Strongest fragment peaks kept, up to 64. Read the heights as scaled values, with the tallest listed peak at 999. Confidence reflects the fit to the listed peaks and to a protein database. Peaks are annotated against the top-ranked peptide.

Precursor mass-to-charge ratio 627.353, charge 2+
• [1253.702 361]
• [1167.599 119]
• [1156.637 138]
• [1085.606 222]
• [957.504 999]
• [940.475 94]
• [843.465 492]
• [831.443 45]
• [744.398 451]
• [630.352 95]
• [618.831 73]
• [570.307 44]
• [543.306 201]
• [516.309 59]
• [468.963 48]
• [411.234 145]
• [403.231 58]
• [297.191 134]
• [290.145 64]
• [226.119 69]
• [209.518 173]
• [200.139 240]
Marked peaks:
290.15	y2 +DR
403.23	y3 +L
516.31	y4 +L
630.35	y5 +N
744.40	y6 +N
843.47	y7 +V
957.50	y8 +N
1085.61	y9 +K
543.31	y9 2+
1156.64	y10 +A
297.19	b3 +PAK
411.23	b4 +N
940.48	y8-NH3
570.31	y10-NH3 2+
618.83	precursor-NH3 2+
200.14	int AK
Proposed sequence: PAKNVNNLLDR (confidence 99%)
Molecular formula: C53H92N18O17; Intensity explained: 81%; From protein: Photosystem I P700 chlorophyll a apoprotein A1 (psaA, P17154); Order not shown by the fragments: D10-R11

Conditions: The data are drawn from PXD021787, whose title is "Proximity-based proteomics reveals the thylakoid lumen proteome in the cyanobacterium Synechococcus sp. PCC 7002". Organisms in this study: Synechococcus sp. and Picosynechococcus sp. PCC 7002. Experimental condition: strain: PCC 7002; material: cells; medium: A+ medium, 37 °C, continuous light; treatment: biotin-phenol 2.5 mM 30 min then H2O2 10 mM 1 min (APEX2 labelling); extract: streptavidin enrichment of biotinylated proteins, on-bead trypsin digest. Digest: trypsin. Data acquired on Q Exactive HF-X. Processing: isotope clusters collapsed and converted to charge 1; other peaks left as measured.